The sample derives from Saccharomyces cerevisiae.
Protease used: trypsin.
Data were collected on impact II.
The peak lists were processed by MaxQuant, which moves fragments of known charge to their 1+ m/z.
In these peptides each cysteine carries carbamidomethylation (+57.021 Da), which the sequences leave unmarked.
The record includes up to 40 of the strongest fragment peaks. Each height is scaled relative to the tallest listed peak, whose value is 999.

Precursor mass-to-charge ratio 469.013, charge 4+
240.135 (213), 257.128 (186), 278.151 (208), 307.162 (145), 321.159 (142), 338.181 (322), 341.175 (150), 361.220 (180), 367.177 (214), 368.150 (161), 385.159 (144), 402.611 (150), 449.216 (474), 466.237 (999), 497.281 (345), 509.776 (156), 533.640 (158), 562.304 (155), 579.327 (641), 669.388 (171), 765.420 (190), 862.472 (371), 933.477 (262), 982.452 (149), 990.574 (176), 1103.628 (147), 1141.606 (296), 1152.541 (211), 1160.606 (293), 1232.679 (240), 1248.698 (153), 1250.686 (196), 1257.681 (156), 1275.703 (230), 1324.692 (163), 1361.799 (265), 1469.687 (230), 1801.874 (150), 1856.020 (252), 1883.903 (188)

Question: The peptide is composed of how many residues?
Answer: Residue count: 15.

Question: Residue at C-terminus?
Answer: Residue: arginine (R).

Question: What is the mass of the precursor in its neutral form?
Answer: The expression (m/z − 1.00728) × 4 evaluates to 1872.023 Da.

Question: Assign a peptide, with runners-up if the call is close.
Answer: QQQLQEKKPSVLQYR
Est. probability: 99%
Lower-ranked matches: none

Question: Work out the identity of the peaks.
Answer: 338.181 y2 | 466.237 y3 | 579.327 y4 | 765.420 y6 | 862.472 y7 | 990.574 y8 | 257.128 b2 | 321.159 y2-NH3 | 449.216 y3-NH3 | 562.304 y4-NH3 | 367.177 b3-H2O | 368.150 b3-NH3 | 497.281 b8-H2O^2

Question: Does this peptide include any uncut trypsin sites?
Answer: 1, on the C-terminal side of K7.